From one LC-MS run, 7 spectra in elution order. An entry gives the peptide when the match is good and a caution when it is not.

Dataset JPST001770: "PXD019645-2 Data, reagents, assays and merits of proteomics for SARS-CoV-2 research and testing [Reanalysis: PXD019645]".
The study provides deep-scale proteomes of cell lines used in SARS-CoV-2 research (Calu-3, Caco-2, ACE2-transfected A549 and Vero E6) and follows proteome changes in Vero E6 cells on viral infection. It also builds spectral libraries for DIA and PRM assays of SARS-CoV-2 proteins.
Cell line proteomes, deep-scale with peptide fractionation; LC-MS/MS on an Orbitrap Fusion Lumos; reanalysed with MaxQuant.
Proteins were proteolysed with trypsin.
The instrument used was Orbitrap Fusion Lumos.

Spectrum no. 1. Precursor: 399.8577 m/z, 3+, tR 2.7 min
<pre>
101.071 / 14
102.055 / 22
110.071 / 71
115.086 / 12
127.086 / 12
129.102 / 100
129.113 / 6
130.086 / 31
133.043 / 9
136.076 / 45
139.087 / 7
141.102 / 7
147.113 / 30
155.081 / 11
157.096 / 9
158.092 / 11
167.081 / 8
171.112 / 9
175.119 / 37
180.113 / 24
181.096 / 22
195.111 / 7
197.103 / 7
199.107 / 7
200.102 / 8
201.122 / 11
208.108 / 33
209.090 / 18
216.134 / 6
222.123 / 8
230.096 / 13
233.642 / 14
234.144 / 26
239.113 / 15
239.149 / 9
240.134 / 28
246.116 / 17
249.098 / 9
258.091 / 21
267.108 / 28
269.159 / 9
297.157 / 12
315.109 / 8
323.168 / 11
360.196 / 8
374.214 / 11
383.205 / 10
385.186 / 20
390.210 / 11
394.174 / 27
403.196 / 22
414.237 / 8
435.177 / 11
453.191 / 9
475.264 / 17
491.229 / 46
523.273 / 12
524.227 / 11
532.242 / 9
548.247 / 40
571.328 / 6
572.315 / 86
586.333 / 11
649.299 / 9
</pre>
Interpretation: QKYETGPC[Carbamidomethyl]SK
Estimated probability: 99%
Close rivals: none in contention
Precursor error: +1.4 ppm
Observed mass: 1196.551 Da
Residues the ladder does not order: Q1-E4
Marked peaks:
<pre>
101.071 / 14 a1
102.055 / 22 imm. E
110.071 / 71 unknown
115.086 / 12 unknown
127.086 / 12 unknown
129.102 / 100 y1-H2O
129.113 / 6 unknown
130.086 / 31 y1-NH3
133.043 / 9 imm. C(cam)
136.076 / 45 imm. Y
139.087 / 7 unknown
141.102 / 7 unknown
147.113 / 30 y1
155.081 / 11 unknown
157.096 / 9 unknown
158.092 / 11 unknown
167.081 / 8 unknown
171.112 / 9 unknown
175.119 / 37 unknown
180.113 / 24 unknown
181.096 / 22 unknown
195.111 / 7 unknown
197.103 / 7 unknown
199.107 / 7 unknown
200.102 / 8 unknown
201.122 / 11 unknown
208.108 / 33 unknown
209.090 / 18 unknown
216.134 / 6 y2-H2O
222.123 / 8 unknown
230.096 / 13 unknown
233.642 / 14 unknown
234.144 / 26 y2
239.113 / 15 unknown
239.149 / 9 b2-H2O
240.134 / 28 b2-NH3
246.116 / 17 y4++
249.098 / 9 unknown
258.091 / 21 unknown
267.108 / 28 unknown
269.159 / 9 unknown
297.157 / 12 unknown
315.109 / 8 GPC[Carbamidomethyl] internal
323.168 / 11 unknown
360.196 / 8 unknown
374.214 / 11 unknown
383.205 / 10 unknown
385.186 / 20 unknown
390.210 / 11 unknown
394.174 / 27 y3
403.196 / 22 b3-NH3
414.237 / 8 unknown
435.177 / 11 unknown
453.191 / 9 unknown
475.264 / 17 unknown
491.229 / 46 y4
523.273 / 12 unknown
524.227 / 11 unknown
532.242 / 9 b4-NH3
548.247 / 40 y5
571.328 / 6 unknown
572.315 / 86 unknown
586.333 / 11 unknown
649.299 / 9 y6
</pre>

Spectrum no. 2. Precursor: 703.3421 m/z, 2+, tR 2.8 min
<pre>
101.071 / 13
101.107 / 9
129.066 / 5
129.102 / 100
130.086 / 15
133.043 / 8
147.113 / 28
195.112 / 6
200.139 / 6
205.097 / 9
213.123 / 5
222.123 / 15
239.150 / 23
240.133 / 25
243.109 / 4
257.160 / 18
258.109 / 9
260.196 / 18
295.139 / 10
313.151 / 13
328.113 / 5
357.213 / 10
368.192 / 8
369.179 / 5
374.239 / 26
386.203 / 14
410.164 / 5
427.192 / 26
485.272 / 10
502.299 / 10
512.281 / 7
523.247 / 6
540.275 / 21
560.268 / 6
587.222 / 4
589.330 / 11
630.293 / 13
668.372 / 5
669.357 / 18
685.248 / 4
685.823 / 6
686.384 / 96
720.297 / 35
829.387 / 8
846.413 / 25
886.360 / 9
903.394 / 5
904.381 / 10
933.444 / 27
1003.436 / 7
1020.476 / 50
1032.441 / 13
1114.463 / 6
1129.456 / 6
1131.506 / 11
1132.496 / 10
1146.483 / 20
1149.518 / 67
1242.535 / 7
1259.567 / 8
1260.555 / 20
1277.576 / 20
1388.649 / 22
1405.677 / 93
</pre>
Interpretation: KQESSC[Carbamidomethyl]PSQNLK
Estimated probability: 99%
Close rivals: none in contention
Precursor error: +2.1 ppm
Observed mass: 1404.670 Da
Residues the ladder does not order: none
Marked peaks:
<pre>
101.071 / 13 imm. Q
101.107 / 9 a1
129.066 / 5 unknown
129.102 / 100 y1-H2O
130.086 / 15 y1-NH3
133.043 / 8 imm. C(cam)
147.113 / 28 y1
195.112 / 6 unknown
200.139 / 6 unknown
205.097 / 9 unknown
213.123 / 5 unknown
222.123 / 15 unknown
239.150 / 23 b2-H2O
240.133 / 25 b2-NH3
243.109 / 4 QN internal
257.160 / 18 b2
258.109 / 9 QE internal
260.196 / 18 y2
295.139 / 10 PSQ-H2O internal
313.151 / 13 PSQ internal
328.113 / 5 unknown
357.213 / 10 y3-NH3
368.192 / 8 b3-H2O
369.179 / 5 b3-NH3
374.239 / 26 y3
386.203 / 14 b3
410.164 / 5 unknown
427.192 / 26 PSQN internal
485.272 / 10 y4-NH3
502.299 / 10 y4
512.281 / 7 unknown
523.247 / 6 unknown
540.275 / 21 PSQNL internal
560.268 / 6 b5
587.222 / 4 unknown
589.330 / 11 y5
630.293 / 13 b11++
668.372 / 5 y6-H2O
669.357 / 18 y6-NH3
685.248 / 4 unknown
685.823 / 6 unknown
686.384 / 96 y6
720.297 / 35 b6
829.387 / 8 y7-NH3
846.413 / 25 y7
886.360 / 9 unknown
903.394 / 5 unknown
904.381 / 10 b8
933.444 / 27 y8
1003.436 / 7 unknown
1020.476 / 50 y9
1032.441 / 13 b9
1114.463 / 6 unknown
1129.456 / 6 b10-NH3
1131.506 / 11 y10-H2O
1132.496 / 10 y10-NH3
1146.483 / 20 b10
1149.518 / 67 y10
1242.535 / 7 b11-NH3
1259.567 / 8 b11
1260.555 / 20 y11-NH3
1277.576 / 20 y11
1388.649 / 22 unknown
1405.677 / 93 parent
</pre>

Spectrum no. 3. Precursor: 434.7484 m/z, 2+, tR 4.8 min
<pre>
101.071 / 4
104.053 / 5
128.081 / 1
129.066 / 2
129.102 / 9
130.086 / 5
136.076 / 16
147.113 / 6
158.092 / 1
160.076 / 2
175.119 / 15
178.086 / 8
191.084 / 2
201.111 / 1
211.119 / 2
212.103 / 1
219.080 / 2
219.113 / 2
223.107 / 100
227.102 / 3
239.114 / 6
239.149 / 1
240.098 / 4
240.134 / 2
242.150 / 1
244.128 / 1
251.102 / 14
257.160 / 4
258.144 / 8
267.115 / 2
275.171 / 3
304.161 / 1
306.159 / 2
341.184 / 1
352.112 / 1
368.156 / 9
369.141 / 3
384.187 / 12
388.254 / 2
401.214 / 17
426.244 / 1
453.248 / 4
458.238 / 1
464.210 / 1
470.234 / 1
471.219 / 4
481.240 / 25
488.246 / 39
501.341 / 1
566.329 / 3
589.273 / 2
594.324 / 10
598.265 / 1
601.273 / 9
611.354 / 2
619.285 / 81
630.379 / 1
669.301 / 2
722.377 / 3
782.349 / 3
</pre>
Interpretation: [Gln->pyro-Glu]-QLQQLQK
Estimated probability: 55%
Close rivals: something unlisted (45%)
Observed mass: 867.482 Da
Marked peaks:
<pre>
101.071 / 4 imm. Q
104.053 / 5 unknown
128.081 / 1 unknown
129.066 / 2 unknown
129.102 / 9 y1-H2O
130.086 / 5 y1-NH3
136.076 / 16 unknown
147.113 / 6 y1
158.092 / 1 unknown
160.076 / 2 unknown
175.119 / 15 unknown
178.086 / 8 unknown
191.084 / 2 unknown
201.111 / 1 unknown
211.119 / 2 unknown
212.103 / 1 unknown
219.080 / 2 unknown
219.113 / 2 unknown
223.107 / 100 unknown
227.102 / 3 unknown
239.114 / 6 unknown
239.149 / 1 unknown
240.098 / 4 unknown
240.134 / 2 unknown
242.150 / 1 unknown
244.128 / 1 unknown
251.102 / 14 unknown
257.160 / 4 y2-H2O
258.144 / 8 y2-NH3
267.115 / 2 unknown
275.171 / 3 y2
304.161 / 1 unknown
306.159 / 2 unknown
341.184 / 1 unknown
352.112 / 1 unknown
368.156 / 9 unknown
369.141 / 3 unknown
384.187 / 12 unknown
388.254 / 2 y3
401.214 / 17 unknown
426.244 / 1 unknown
453.248 / 4 a4
458.238 / 1 unknown
464.210 / 1 b4-NH3
470.234 / 1 unknown
471.219 / 4 unknown
481.240 / 25 b4
488.246 / 39 unknown
501.341 / 1 unknown
566.329 / 3 a5
589.273 / 2 unknown
594.324 / 10 b5
598.265 / 1 unknown
601.273 / 9 unknown
611.354 / 2 unknown
619.285 / 81 unknown
630.379 / 1 unknown
669.301 / 2 unknown
722.377 / 3 b6
782.349 / 3 unknown
</pre>

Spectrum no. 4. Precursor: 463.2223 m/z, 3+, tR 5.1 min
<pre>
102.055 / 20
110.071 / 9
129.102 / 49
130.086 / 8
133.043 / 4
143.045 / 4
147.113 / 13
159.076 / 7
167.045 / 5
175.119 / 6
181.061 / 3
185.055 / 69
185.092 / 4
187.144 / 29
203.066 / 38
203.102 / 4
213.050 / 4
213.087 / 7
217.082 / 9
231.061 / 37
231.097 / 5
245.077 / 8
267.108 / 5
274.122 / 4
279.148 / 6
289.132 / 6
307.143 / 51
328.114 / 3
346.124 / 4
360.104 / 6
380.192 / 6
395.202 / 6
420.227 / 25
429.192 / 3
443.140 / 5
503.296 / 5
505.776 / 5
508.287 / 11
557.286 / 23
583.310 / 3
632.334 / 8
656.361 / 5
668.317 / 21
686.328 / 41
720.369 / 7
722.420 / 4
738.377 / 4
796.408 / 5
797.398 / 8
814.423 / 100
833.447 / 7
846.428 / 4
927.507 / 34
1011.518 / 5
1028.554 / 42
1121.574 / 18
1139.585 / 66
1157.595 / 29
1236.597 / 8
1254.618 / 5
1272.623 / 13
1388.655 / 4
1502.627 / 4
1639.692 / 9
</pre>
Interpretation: DDETIKEHLC[Carbamidomethyl]K
Estimated probability: 99%
Close rivals: none in contention
Precursor error: +0.1 ppm
Observed mass: 1386.645 Da
Residues the ladder does not order: none
Marked peaks:
<pre>
102.055 / 20 imm. E
110.071 / 9 imm. H
129.102 / 49 y1-H2O
130.086 / 8 y1-NH3
133.043 / 4 imm. C(cam)
143.045 / 4 unknown
147.113 / 13 y1
159.076 / 7 unknown
167.045 / 5 unknown
175.119 / 6 unknown
181.061 / 3 unknown
185.055 / 69 unknown
185.092 / 4 unknown
187.144 / 29 unknown
203.066 / 38 a2
203.102 / 4 ET-CO internal
213.050 / 4 b2-H2O
213.087 / 7 ET-H2O internal
217.082 / 9 DE-CO internal
231.061 / 37 b2
231.097 / 5 ET internal
245.077 / 8 DE internal
267.108 / 5 EH internal
274.122 / 4 LC[Carbamidomethyl] internal
279.148 / 6 y4++
289.132 / 6 y2-H2O
307.143 / 51 y2
328.114 / 3 DET-H2O internal
346.124 / 4 DET internal
360.104 / 6 b3
380.192 / 6 EHL internal
395.202 / 6 KEH internal
420.227 / 25 y3
429.192 / 3 unknown
443.140 / 5 b4-H2O
503.296 / 5 unknown
505.776 / 5 y8-H2O++
508.287 / 11 IKEH internal
557.286 / 23 y4
583.310 / 3 unknown
632.334 / 8 unknown
656.361 / 5 unknown
668.317 / 21 y5-H2O
686.328 / 41 y5
720.369 / 7 unknown
722.420 / 4 unknown
738.377 / 4 unknown
796.408 / 5 y6-H2O
797.398 / 8 y6-NH3
814.423 / 100 y6
833.447 / 7 unknown
846.428 / 4 unknown
927.507 / 34 y7
1011.518 / 5 unknown
1028.554 / 42 y8
1121.574 / 18 unknown
1139.585 / 66 y9-H2O
1157.595 / 29 y9
1236.597 / 8 unknown
1254.618 / 5 y10-H2O
1272.623 / 13 y10
1388.655 / 4 unknown
1502.627 / 4 unknown
1639.692 / 9 unknown
</pre>

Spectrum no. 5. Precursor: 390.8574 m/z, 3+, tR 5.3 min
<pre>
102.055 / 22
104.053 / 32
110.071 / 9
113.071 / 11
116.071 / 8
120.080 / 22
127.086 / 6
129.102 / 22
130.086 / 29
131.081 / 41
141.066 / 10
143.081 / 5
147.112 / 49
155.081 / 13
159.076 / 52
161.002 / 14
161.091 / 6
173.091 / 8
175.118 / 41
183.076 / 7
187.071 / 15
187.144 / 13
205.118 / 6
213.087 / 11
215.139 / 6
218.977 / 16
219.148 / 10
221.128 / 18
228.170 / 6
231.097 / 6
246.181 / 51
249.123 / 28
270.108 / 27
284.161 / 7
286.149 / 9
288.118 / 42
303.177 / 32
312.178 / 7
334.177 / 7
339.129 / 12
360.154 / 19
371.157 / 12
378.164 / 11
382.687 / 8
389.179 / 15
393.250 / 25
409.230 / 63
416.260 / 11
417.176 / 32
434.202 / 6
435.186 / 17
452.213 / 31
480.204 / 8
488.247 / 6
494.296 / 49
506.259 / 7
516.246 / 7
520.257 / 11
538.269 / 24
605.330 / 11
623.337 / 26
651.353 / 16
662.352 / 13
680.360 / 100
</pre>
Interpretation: EAMSTIEPHR
Estimated probability: 98%
Close rivals: none in contention
Precursor error: +0.4 ppm
Observed mass: 1169.550 Da
Residues the ladder does not order: E1-T5
Marked peaks:
<pre>
102.055 / 22 a1
104.053 / 32 imm. M
110.071 / 9 imm. H
113.071 / 11 unknown
116.071 / 8 unknown
120.080 / 22 unknown
127.086 / 6 unknown
129.102 / 22 unknown
130.086 / 29 unknown
131.081 / 41 unknown
141.066 / 10 unknown
143.081 / 5 unknown
147.112 / 49 unknown
155.081 / 13 unknown
159.076 / 52 unknown
161.002 / 14 unknown
161.091 / 6 unknown
173.091 / 8 a2
175.118 / 41 y1
183.076 / 7 b2-H2O
187.071 / 15 unknown
187.144 / 13 unknown
205.118 / 6 y3++
213.087 / 11 unknown
215.139 / 6 unknown
218.977 / 16 unknown
219.148 / 10 unknown
221.128 / 18 unknown
228.170 / 6 unknown
231.097 / 6 unknown
246.181 / 51 unknown
249.123 / 28 unknown
270.108 / 27 unknown
284.161 / 7 unknown
286.149 / 9 unknown
288.118 / 42 unknown
303.177 / 32 unknown
312.178 / 7 y2
334.177 / 7 unknown
339.129 / 12 unknown
360.154 / 19 unknown
371.157 / 12 unknown
378.164 / 11 unknown
382.687 / 8 unknown
389.179 / 15 unknown
393.250 / 25 unknown
409.230 / 63 y3
416.260 / 11 unknown
417.176 / 32 unknown
434.202 / 6 unknown
435.186 / 17 unknown
452.213 / 31 unknown
480.204 / 8 unknown
488.247 / 6 unknown
494.296 / 49 unknown
506.259 / 7 unknown
516.246 / 7 unknown
520.257 / 11 y4-H2O
538.269 / 24 y4
605.330 / 11 unknown
623.337 / 26 unknown
651.353 / 16 y5
662.352 / 13 unknown
680.360 / 100 unknown
</pre>

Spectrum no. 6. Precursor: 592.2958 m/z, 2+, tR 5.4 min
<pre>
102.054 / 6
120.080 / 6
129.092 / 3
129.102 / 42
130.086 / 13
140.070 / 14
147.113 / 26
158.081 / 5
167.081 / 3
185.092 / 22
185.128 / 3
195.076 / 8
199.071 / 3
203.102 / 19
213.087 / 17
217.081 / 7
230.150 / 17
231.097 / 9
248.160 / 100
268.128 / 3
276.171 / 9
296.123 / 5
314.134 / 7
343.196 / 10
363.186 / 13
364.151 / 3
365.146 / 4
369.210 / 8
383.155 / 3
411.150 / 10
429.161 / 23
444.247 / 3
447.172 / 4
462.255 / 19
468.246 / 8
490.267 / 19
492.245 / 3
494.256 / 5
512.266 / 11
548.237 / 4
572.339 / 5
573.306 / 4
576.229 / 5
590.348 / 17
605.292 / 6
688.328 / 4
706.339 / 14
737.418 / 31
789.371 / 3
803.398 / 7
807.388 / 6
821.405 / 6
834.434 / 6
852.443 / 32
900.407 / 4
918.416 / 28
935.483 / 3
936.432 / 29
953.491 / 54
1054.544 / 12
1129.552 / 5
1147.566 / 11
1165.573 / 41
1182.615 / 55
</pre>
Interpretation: ETTDFKVDTK
Estimated probability: 99%
Close rivals: none in contention
Precursor error: +0.2 ppm
Observed mass: 1182.577 Da
Residues the ladder does not order: none
Marked peaks:
<pre>
102.054 / 6 a1
120.080 / 6 imm. F
129.092 / 3 unknown
129.102 / 42 y1-H2O
130.086 / 13 y1-NH3
140.070 / 14 unknown
147.113 / 26 y1
158.081 / 5 unknown
167.081 / 3 unknown
185.092 / 22 unknown
185.128 / 3 unknown
195.076 / 8 unknown
199.071 / 3 TD-H2O internal
203.102 / 19 a2
213.087 / 17 b2-H2O
217.081 / 7 TD internal
230.150 / 17 y2-H2O
231.097 / 9 b2
248.160 / 100 y2
268.128 / 3 unknown
276.171 / 9 FK internal
296.123 / 5 unknown
314.134 / 7 b3-H2O
343.196 / 10 KVD internal
363.186 / 13 y3
364.151 / 3 TDF internal
365.146 / 4 unknown
369.210 / 8 y6++
383.155 / 3 unknown
411.150 / 10 unknown
429.161 / 23 b4-H2O
444.247 / 3 y4-H2O
447.172 / 4 b4
462.255 / 19 y4
468.246 / 8 y8-H2O++
490.267 / 19 DFKV internal
492.245 / 3 TDFK internal
494.256 / 5 unknown
512.266 / 11 unknown
548.237 / 4 unknown
572.339 / 5 y5-H2O
573.306 / 4 unknown
576.229 / 5 b5-H2O
590.348 / 17 y5
605.292 / 6 unknown
688.328 / 4 unknown
706.339 / 14 unknown
737.418 / 31 y6
789.371 / 3 unknown
803.398 / 7 b7-H2O
807.388 / 6 unknown
821.405 / 6 b7
834.434 / 6 y7-H2O
852.443 / 32 y7
900.407 / 4 unknown
918.416 / 28 b8-H2O
935.483 / 3 y8-H2O
936.432 / 29 b8
953.491 / 54 y8
1054.544 / 12 y9
1129.552 / 5 unknown
1147.566 / 11 unknown
1165.573 / 41 unknown
1182.615 / 55 unknown
</pre>

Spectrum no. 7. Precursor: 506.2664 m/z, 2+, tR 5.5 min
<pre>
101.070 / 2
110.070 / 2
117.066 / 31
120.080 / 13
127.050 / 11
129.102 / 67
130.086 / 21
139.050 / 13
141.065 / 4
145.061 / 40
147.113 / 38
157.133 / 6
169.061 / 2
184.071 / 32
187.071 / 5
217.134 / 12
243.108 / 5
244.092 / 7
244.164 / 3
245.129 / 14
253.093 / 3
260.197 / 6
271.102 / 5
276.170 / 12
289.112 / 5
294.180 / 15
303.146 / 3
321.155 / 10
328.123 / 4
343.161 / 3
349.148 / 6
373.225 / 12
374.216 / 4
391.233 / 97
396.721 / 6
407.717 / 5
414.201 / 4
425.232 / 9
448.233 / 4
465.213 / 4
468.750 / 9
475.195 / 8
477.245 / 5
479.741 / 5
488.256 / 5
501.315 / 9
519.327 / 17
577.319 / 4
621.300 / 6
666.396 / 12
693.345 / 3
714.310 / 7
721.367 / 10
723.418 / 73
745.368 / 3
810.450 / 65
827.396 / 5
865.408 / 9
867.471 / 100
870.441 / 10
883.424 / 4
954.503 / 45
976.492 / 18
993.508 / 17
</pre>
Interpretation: GSGSGFKPFK
Estimated probability: 99%
Close rivals: none in contention
Precursor error: -0.3 ppm
Observed mass: 1010.518 Da
Residues the ladder does not order: none
Marked peaks:
<pre>
101.070 / 2 unknown
110.070 / 2 unknown
117.066 / 31 a2
120.080 / 13 imm. F
127.050 / 11 b2-H2O
129.102 / 67 y1-H2O
130.086 / 21 y1-NH3
139.050 / 13 unknown
141.065 / 4 unknown
145.061 / 40 b2
147.113 / 38 y1
157.133 / 6 unknown
169.061 / 2 unknown
184.071 / 32 b3-H2O
187.071 / 5 unknown
217.134 / 12 PF-CO internal
243.108 / 5 unknown
244.092 / 7 unknown
244.164 / 3 unknown
245.129 / 14 PF internal
253.093 / 3 unknown
260.197 / 6 unknown
271.102 / 5 b4-H2O
276.170 / 12 y2-H2O
289.112 / 5 b4
294.180 / 15 y2
303.146 / 3 unknown
321.155 / 10 unknown
328.123 / 4 b5-H2O
343.161 / 3 unknown
349.148 / 6 GSGF internal
373.225 / 12 y3-H2O
374.216 / 4 unknown
391.233 / 97 y3
396.721 / 6 y7-H2O++
407.717 / 5 unknown
414.201 / 4 unknown
425.232 / 9 y8-H2O++
448.233 / 4 unknown
465.213 / 4 unknown
468.750 / 9 y9-H2O++
475.195 / 8 b6-H2O
477.245 / 5 unknown
479.741 / 5 unknown
488.256 / 5 unknown
501.315 / 9 y4-H2O
519.327 / 17 y4
577.319 / 4 unknown
621.300 / 6 b7
666.396 / 12 y5
693.345 / 3 unknown
714.310 / 7 unknown
721.367 / 10 unknown
723.418 / 73 y6
745.368 / 3 unknown
810.450 / 65 y7
827.396 / 5 unknown
865.408 / 9 unknown
867.471 / 100 y8
870.441 / 10 unknown
883.424 / 4 unknown
954.503 / 45 y9
976.492 / 18 unknown
993.508 / 17 unknown
</pre>